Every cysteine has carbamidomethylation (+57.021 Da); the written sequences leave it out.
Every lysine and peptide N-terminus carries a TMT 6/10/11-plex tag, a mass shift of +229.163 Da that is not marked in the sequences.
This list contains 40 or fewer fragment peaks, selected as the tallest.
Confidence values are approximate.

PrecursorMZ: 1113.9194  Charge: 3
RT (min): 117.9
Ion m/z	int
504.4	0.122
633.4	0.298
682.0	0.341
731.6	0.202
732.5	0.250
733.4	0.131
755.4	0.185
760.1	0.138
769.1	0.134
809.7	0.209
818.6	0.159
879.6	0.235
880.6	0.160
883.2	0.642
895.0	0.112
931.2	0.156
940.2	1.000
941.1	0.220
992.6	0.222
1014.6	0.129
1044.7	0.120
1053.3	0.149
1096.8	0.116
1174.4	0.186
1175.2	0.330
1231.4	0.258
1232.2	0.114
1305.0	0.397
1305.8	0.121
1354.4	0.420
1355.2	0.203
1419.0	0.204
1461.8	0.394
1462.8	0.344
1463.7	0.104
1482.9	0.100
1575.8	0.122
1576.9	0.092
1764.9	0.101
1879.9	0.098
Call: KTTVETEDSSVENPEQDLFVEQK [near certain]
PTMs: only the fixed ones; Elemental formula: C136[13C]12H238N31[15N]3O52; Precursor mass error: +0.8 ppm; Matched intensity: 77%; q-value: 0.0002; Protein match: Microtubule-actin cross-linking factor 1, isoforms 1/2/3/4/5 (MACF1, Q9UPN3); Residues: 2069-2091; Organism: Homo sapiens; Observed mass: 3338.736 Da
Fragment assignments: y(2) 504.4 | y(3) 633.4 | b(8)^2 682.0 | y(10)^2 731.6 | y(4) 732.5 | y(4) M+1 733.4 | b(10)-H2O^2 760.1 | b(10)^2 769.1 | b(11)-H2O^2 809.7 | b(11)^2 818.6 | y(5) 879.6 | y(5) M+1 880.6 | b(12)^2 883.2 | b(13)-H2O^2 931.2 | b(13)^2 940.2 | y(6) 992.6 | b(15)^2 1053.3 | b(18)^2 1231.4 | b(19)^2 1305.0 | b(20)^2 1354.4 | b(21)^2 1419.0 | y(10) 1461.8 | y(10) M+1 1462.8 | b(22)^2 1482.9 | y(11) 1575.8 | y(11) M+1 1576.9 | b(12) 1764.9

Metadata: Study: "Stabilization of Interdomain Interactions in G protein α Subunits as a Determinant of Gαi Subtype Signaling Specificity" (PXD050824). organism=Homo sapiens. The proteins had been digested by trypsin. Fragment spectra were generated by CID and measured on Orbitrap Fusion. The fragment scans are low resolution (about ±0.5 m/z).